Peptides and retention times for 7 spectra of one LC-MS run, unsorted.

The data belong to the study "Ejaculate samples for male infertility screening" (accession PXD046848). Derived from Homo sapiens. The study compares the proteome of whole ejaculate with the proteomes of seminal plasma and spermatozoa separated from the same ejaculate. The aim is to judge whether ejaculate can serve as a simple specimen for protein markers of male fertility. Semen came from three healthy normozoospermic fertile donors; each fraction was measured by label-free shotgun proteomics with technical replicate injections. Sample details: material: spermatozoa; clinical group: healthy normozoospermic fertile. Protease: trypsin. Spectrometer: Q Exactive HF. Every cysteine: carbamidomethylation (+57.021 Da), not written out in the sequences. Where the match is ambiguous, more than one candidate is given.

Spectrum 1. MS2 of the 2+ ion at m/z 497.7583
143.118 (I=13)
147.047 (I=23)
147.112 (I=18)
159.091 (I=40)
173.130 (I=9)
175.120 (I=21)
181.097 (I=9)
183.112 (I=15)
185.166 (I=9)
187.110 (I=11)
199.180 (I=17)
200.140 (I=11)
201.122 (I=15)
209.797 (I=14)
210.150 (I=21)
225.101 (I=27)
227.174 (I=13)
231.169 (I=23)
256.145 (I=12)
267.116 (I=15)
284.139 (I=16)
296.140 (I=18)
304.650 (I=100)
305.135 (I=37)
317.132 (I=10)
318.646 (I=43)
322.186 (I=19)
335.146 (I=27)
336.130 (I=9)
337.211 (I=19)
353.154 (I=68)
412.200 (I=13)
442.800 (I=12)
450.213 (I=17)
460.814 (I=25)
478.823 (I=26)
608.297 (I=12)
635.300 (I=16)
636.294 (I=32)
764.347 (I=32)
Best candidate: HSQPWQVL
Est. probability: 95%
Ion assignments:
143.118 (I=13) ?
147.047 (I=23) ?
147.112 (I=18) ?
159.091 (I=40) imm(W)
173.130 (I=9) ?
175.120 (I=21) ?
181.097 (I=9) ?
183.112 (I=15) ?
185.166 (I=9) ?
187.110 (I=11) ?
199.180 (I=17) ?
200.140 (I=11) ?
201.122 (I=15) ?
209.797 (I=14) ?
210.150 (I=21) ?
225.101 (I=27) b2
227.174 (I=13) ?
231.169 (I=23) y2
256.145 (I=12) ?
267.116 (I=15) ?
284.139 (I=16) ?
296.140 (I=18) ?
304.650 (I=100) ?
305.135 (I=37) ?
317.132 (I=10) ?
318.646 (I=43) b5^2
322.186 (I=19) ?
335.146 (I=27) b3-H2O
336.130 (I=9) b3-NH3
337.211 (I=19) ?
353.154 (I=68) b3
412.200 (I=13) internal QPW
442.800 (I=12) ?
450.213 (I=17) b4
460.814 (I=25) ?
478.823 (I=26) ?
608.297 (I=12) a5
635.300 (I=16) ?
636.294 (I=32) b5
764.347 (I=32) b6
RT (min): 38.9

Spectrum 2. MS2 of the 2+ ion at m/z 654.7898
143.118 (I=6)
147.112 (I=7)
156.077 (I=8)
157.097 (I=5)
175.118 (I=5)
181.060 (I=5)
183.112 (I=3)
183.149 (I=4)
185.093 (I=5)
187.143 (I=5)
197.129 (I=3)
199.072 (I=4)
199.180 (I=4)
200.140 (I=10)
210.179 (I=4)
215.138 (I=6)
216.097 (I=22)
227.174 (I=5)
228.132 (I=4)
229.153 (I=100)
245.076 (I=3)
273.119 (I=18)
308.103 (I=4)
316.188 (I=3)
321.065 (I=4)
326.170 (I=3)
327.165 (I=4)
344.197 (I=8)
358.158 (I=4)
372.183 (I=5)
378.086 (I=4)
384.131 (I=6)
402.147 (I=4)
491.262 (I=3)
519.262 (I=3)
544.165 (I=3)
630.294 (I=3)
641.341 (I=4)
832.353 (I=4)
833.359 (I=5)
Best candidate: SQGVFCCGPSPL
Est. probability: 99%
Ion assignments:
143.118 (I=6) ?
147.112 (I=7) ?
156.077 (I=8) ?
157.097 (I=5) internal GV
175.118 (I=5) ?
181.060 (I=5) ?
183.112 (I=3) ?
183.149 (I=4) ?
185.093 (I=5) internal PS
187.143 (I=5) ?
197.129 (I=3) ?
199.072 (I=4) b2-NH3
199.180 (I=4) ?
200.140 (I=10) ?
210.179 (I=4) ?
215.138 (I=6) ?
216.097 (I=22) b2
227.174 (I=5) ?
228.132 (I=4) ?
229.153 (I=100) y2
245.076 (I=3) ?
273.119 (I=18) b3
308.103 (I=4) ?
316.188 (I=3) y3
321.065 (I=4) ?
326.170 (I=3) ?
327.165 (I=4) ?
344.197 (I=8) ?
358.158 (I=4) ?
372.183 (I=5) b4
378.086 (I=4) ?
384.131 (I=6) ?
402.147 (I=4) ?
491.262 (I=3) a5
519.262 (I=3) b5
544.165 (I=3) ?
630.294 (I=3) y6
641.341 (I=4) ?
832.353 (I=4) ?
833.359 (I=5) ?
RT (min): 42.7

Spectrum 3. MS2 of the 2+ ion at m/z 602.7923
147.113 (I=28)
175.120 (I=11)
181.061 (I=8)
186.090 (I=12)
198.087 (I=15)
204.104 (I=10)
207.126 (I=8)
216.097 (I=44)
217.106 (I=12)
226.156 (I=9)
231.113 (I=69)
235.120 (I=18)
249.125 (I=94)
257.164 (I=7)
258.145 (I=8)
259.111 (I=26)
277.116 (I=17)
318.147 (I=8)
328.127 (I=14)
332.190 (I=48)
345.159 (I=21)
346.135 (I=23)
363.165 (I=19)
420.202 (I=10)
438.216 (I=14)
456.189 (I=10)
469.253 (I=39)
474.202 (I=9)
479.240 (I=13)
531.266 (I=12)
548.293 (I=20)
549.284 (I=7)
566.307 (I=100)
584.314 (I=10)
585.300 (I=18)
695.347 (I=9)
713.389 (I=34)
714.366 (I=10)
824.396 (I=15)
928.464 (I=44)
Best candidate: EFSQFPHGQK
Est. probability: 99%
Ion assignments:
147.113 (I=28) y1
175.120 (I=11) ?
181.061 (I=8) ?
186.090 (I=12) ?
198.087 (I=15) internal SQ-H2O
204.104 (I=10) ?
207.126 (I=8) internal PH-CO
216.097 (I=44) internal SQ
217.106 (I=12) ?
226.156 (I=9) ?
231.113 (I=69) ?
235.120 (I=18) internal PH
249.125 (I=94) a2
257.164 (I=7) ?
258.145 (I=8) y2-NH3
259.111 (I=26) b2-H2O
277.116 (I=17) b2
318.147 (I=8) ?
328.127 (I=14) ?
332.190 (I=48) y3
345.159 (I=21) ?
346.135 (I=23) b3-H2O
363.165 (I=19) internal FSQ
420.202 (I=10) internal PHGQ
438.216 (I=14) ?
456.189 (I=10) ?
469.253 (I=39) y4
474.202 (I=9) b4-H2O
479.240 (I=13) ?
531.266 (I=12) ?
548.293 (I=20) ?
549.284 (I=7) y5-NH3
566.307 (I=100) y5
584.314 (I=10) ?
585.300 (I=18) ?
695.347 (I=9) ?
713.389 (I=34) ?
714.366 (I=10) ?
824.396 (I=15) y7-NH3
928.464 (I=44) y8
RT (min): 24.4

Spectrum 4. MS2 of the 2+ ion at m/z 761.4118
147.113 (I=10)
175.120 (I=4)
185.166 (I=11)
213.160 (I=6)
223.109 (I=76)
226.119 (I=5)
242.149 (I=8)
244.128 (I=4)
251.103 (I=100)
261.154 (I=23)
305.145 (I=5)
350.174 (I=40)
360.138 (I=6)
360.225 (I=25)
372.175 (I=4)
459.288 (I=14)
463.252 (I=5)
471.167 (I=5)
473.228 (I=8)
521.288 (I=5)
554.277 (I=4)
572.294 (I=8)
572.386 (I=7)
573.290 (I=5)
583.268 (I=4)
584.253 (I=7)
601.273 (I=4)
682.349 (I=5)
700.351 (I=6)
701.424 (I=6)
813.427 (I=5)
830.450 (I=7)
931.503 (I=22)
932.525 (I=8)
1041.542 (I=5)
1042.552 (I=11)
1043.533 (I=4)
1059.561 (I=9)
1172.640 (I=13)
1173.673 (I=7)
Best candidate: SYVLQTEELVVNK
Est. probability: 99%
Ion assignments:
147.113 (I=10) y1
175.120 (I=4) ?
185.166 (I=11) ?
213.160 (I=6) internal VL
223.109 (I=76) a2
226.119 (I=5) ?
242.149 (I=8) internal LQ
244.128 (I=4) y2-NH3
251.103 (I=100) b2
261.154 (I=23) y2
305.145 (I=5) ?
350.174 (I=40) b3
360.138 (I=6) internal TEE
360.225 (I=25) y3
372.175 (I=4) internal EEL
459.288 (I=14) y4
463.252 (I=5) b4
471.167 (I=5) ?
473.228 (I=8) ?
521.288 (I=5) y9-H2O^2
554.277 (I=4) ?
572.294 (I=8) ?
572.386 (I=7) y5
573.290 (I=5) b5-H2O
583.268 (I=4) ?
584.253 (I=7) ?
601.273 (I=4) ?
682.349 (I=5) ?
700.351 (I=6) ?
701.424 (I=6) y6
813.427 (I=5) y7-NH3
830.450 (I=7) y7
931.503 (I=22) y8
932.525 (I=8) ?
1041.542 (I=5) y9-H2O
1042.552 (I=11) y9-NH3
1043.533 (I=4) ?
1059.561 (I=9) y9
1172.640 (I=13) y10
1173.673 (I=7) ?
RT (min): 40.4

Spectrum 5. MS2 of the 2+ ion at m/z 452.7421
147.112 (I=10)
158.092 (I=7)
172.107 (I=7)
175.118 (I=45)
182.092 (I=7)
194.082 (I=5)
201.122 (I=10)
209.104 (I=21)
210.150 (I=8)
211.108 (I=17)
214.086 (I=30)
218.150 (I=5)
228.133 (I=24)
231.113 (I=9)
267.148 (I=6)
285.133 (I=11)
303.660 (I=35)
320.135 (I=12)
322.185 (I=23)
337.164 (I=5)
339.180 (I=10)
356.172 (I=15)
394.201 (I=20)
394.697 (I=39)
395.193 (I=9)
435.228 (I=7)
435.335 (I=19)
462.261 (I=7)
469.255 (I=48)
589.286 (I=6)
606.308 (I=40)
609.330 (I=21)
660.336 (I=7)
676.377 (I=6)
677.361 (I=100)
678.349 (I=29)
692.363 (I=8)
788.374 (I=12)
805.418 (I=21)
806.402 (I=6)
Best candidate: VQAHFFR
Est. probability: 99%
Ion assignments:
147.112 (I=10) ?
158.092 (I=7) y1-NH3
172.107 (I=7) ?
175.118 (I=45) y1
182.092 (I=7) ?
194.082 (I=5) ?
201.122 (I=10) ?
209.104 (I=21) internal AH
210.150 (I=8) ?
211.108 (I=17) b2-NH3
214.086 (I=30) ?
218.150 (I=5) ?
228.133 (I=24) b2
231.113 (I=9) ?
267.148 (I=6) ?
285.133 (I=11) internal HF
303.660 (I=35) y4^2
320.135 (I=12) ?
322.185 (I=23) y2
337.164 (I=5) ?
339.180 (I=10) y5^2
356.172 (I=15) internal AHF
394.201 (I=20) ?
394.697 (I=39) y6-NH3^2
395.193 (I=9) ?
435.228 (I=7) ?
435.335 (I=19) ?
462.261 (I=7) ?
469.255 (I=48) y3
589.286 (I=6) y4-NH3
606.308 (I=40) y4
609.330 (I=21) ?
660.336 (I=7) ?
676.377 (I=6) ?
677.361 (I=100) y5
678.349 (I=29) ?
692.363 (I=8) ?
788.374 (I=12) y6-NH3
805.418 (I=21) y6
806.402 (I=6) ?
RT (min): 38.2

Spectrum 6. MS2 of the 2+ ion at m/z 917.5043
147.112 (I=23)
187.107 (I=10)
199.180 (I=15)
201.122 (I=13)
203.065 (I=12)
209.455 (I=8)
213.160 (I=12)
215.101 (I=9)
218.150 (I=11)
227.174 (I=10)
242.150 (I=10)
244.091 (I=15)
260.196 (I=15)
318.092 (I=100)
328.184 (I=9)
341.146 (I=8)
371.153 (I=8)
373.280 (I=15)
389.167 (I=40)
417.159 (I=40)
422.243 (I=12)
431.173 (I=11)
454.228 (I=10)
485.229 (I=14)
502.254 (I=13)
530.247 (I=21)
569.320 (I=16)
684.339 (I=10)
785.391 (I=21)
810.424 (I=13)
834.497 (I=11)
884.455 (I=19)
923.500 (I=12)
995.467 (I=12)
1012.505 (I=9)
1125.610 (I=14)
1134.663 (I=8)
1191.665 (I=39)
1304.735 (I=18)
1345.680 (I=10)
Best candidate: SDDVLLGNSVNFTVILK
Est. probability: 99%
Ion assignments:
147.112 (I=23) y1
187.107 (I=10) internal SV
199.180 (I=15) internal LL-CO
201.122 (I=13) internal TV
203.065 (I=12) b2
209.455 (I=8) ?
213.160 (I=12) internal VL
215.101 (I=9) internal DV
218.150 (I=11) ?
227.174 (I=10) internal LL
242.150 (I=10) ?
244.091 (I=15) ?
260.196 (I=15) y2
318.092 (I=100) b3
328.184 (I=9) internal DVL
341.146 (I=8) ?
371.153 (I=8) ?
373.280 (I=15) y3
389.167 (I=40) a4
417.159 (I=40) b4
422.243 (I=12) ?
431.173 (I=11) ?
454.228 (I=10) ?
485.229 (I=14) ?
502.254 (I=13) ?
530.247 (I=21) b5
569.320 (I=16) ?
684.339 (I=10) ?
785.391 (I=21) ?
810.424 (I=13) ?
834.497 (I=11) y7
884.455 (I=19) ?
923.500 (I=12) ?
995.467 (I=12) ?
1012.505 (I=9) ?
1125.610 (I=14) ?
1134.663 (I=8) y10
1191.665 (I=39) y11
1304.735 (I=18) y12
1345.680 (I=10) ?
RT (min): 69.5

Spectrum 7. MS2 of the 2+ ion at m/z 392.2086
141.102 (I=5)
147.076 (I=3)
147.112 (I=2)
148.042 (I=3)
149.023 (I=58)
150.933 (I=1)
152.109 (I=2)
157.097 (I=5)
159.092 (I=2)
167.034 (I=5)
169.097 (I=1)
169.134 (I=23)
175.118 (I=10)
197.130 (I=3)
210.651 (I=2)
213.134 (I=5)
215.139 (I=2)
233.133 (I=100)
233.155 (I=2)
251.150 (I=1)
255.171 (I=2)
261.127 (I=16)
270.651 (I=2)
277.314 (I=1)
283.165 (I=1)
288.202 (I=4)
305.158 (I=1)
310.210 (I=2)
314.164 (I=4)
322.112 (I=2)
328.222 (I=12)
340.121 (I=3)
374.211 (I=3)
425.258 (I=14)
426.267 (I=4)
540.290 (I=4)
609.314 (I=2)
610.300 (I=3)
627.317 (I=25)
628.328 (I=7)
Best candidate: GVSDHIR
Est. probability: 98%
Ion assignments:
141.102 (I=5) ?
147.076 (I=3) ?
147.112 (I=2) ?
148.042 (I=3) ?
149.023 (I=58) ?
150.933 (I=1) ?
152.109 (I=2) ?
157.097 (I=5) b2
159.092 (I=2) ?
167.034 (I=5) ?
169.097 (I=1) ?
169.134 (I=23) ?
175.118 (I=10) y1
197.130 (I=3) ?
210.651 (I=2) ?
213.134 (I=5) ?
215.139 (I=2) ?
233.133 (I=100) ?
233.155 (I=2) ?
251.150 (I=1) ?
255.171 (I=2) ?
261.127 (I=16) ?
270.651 (I=2) y4^2
277.314 (I=1) ?
283.165 (I=1) ?
288.202 (I=4) y2
305.158 (I=1) b6^2
310.210 (I=2) ?
314.164 (I=4) y5^2
322.112 (I=2) ?
328.222 (I=12) ?
340.121 (I=3) ?
374.211 (I=3) ?
425.258 (I=14) y3
426.267 (I=4) ?
540.290 (I=4) y4
609.314 (I=2) y5-H2O
610.300 (I=3) y5-NH3
627.317 (I=25) y5
628.328 (I=7) ?
RT (min): 21.2